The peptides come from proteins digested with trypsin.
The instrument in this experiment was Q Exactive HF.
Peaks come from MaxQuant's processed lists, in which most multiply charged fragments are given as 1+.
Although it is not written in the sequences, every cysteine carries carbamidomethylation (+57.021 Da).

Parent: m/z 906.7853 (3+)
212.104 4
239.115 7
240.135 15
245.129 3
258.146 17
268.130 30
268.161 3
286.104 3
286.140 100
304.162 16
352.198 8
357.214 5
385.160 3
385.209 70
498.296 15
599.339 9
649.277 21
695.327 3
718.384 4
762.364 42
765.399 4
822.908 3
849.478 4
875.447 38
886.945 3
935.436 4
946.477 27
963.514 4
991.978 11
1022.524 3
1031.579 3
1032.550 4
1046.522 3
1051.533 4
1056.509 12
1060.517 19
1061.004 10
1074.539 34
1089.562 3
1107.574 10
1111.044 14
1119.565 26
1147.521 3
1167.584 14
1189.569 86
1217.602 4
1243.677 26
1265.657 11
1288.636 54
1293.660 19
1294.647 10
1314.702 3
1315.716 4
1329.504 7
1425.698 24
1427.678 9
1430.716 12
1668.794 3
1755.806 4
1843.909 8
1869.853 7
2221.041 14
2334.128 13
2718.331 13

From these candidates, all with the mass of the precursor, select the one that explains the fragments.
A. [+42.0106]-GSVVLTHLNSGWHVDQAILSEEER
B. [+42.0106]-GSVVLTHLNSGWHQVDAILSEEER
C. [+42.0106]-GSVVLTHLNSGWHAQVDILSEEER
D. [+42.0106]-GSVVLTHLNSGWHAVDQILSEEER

A, i.e. [+42.0106]-GSVVLTHLNSGWHVDQAILSEEER.

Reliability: 0.99
Fragment ions: y2 304.162, y5 649.277, y6 762.364, y7 875.447, y8 946.477, y9 1074.539, y10 1189.569, y11 1288.636, y12 1425.698, y14 1668.794, y15 1755.806, y16 1869.853, y16^2+ 935.436, y17^2+ 991.978, y18^2+ 1060.517, y19 2221.041, y19^2+ 1111.044, y20 2334.128, y20^2+ 1167.584, b3 286.140, b4 385.209, b5 498.296, b6 599.339, b8 849.478, b9 963.514, b11 1107.574, b12 1293.660, b13 1430.716, b14^2+ 765.399, b15^2+ 822.908, b16^2+ 886.945, b17 1843.909, b3-H2O 268.130, b7-H2O 718.384, b10-H2O 1032.550, b11-H2O 1089.562, a3 258.146, a4 357.214, a12 1265.657, precursor 2718.331, internal-TH 239.115, internal-LTH 352.198